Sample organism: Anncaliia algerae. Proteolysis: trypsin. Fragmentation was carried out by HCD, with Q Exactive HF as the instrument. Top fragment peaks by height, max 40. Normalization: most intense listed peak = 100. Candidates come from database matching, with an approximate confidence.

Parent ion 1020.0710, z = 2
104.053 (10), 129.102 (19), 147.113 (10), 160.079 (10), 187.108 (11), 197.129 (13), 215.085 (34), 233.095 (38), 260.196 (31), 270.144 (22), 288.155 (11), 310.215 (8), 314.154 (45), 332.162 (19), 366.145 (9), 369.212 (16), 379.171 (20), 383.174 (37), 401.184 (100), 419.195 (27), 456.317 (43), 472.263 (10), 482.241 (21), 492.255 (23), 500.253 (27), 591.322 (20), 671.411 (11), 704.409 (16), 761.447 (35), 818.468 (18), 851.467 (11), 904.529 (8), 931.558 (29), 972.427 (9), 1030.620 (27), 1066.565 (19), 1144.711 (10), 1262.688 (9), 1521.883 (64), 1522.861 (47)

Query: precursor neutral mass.
Subtract 1.00728 from the m/z and multiply the result by 2: 2038.127 Da.

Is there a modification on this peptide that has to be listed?
None.

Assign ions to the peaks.
147.113 = y1 | 260.196 = y2 | 456.317 = y4 | 671.411 = y6 | 818.468 = y7 | 931.558 = y8 | 1030.620 = y9 | 1521.883 = y14 | 761.447 = y14++ | 233.095 = b2 | 332.162 = b3 | 419.195 = b4 | 129.102 = y1-H2O | 704.409 = y13-NH3++ | 215.085 = b2-H2O | 314.154 = b3-H2O | 401.184 = b4-H2O | 500.253 = b5-H2O | 187.108 = int. VS | 197.129 = int. VP | 270.144 = int. TVS-H2O | 288.155 = int. TVS | 379.171 = int. PSGH | 492.255 = int. PSGHI | 591.322 = int. PSGHIV | 104.053 = M immonium

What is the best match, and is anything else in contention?
MTVSVPSGHIVLFNTPVLK (high, 99%)